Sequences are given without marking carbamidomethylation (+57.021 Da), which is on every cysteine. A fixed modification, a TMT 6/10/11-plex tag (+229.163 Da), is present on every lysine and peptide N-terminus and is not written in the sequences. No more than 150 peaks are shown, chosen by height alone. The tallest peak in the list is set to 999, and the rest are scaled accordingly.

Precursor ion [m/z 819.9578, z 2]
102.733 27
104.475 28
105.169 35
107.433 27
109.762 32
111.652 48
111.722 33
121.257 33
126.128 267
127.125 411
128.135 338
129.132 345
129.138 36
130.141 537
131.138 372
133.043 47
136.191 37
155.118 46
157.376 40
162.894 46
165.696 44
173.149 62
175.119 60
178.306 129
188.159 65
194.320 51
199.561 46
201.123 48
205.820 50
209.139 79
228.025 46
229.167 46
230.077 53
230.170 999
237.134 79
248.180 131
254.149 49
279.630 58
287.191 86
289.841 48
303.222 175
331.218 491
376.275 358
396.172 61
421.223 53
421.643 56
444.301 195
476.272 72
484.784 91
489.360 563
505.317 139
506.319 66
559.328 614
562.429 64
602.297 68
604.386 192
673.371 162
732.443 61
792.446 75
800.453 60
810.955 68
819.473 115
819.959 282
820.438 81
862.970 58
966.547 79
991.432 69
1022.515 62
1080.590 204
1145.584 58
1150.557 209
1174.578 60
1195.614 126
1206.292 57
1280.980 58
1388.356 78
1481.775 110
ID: TIN[Deamidated]NFSQDIK
Match confidence: firm
Competing matches: n/a
Mods: deamidation on N3
Calculated monoisotopic mass: 1637.9030 Da
Explained intensity: 69%
Cleavages seen: 8 of 9
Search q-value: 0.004
Source protein: Plastin-1 (Pls1, Q3V0K9)
Location: 287-296
Observed mass: 1637.901 Da
Order taken from the database: F5-S6
Fragment assignments:
tag reporter 126.128
tag reporter 127.125
tag reporter 128.135
tag reporter 129.132
tag reporter 129.138
tag reporter 130.141
tag reporter 131.138
int. N[Deamidated]N 230.077
cleaved tag 230.170
a1 303.222
b1 331.218
y1 376.275
b2 444.301
y2 489.360
b3 559.328
y3 604.386
b4 673.371
y4 732.443
precursor-H2O++ 810.955
precursor++ 819.959
y6 966.547
y7 1080.590
b8 1150.557
y8 1195.614

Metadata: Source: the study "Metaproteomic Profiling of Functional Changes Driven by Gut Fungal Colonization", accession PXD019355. Derived from Mus musculus. Recorded for this sample: material: jejunal tissue. Protease for the digest: trypsin. How were the spectra acquired? On Orbitrap Fusion Lumos, using HCD.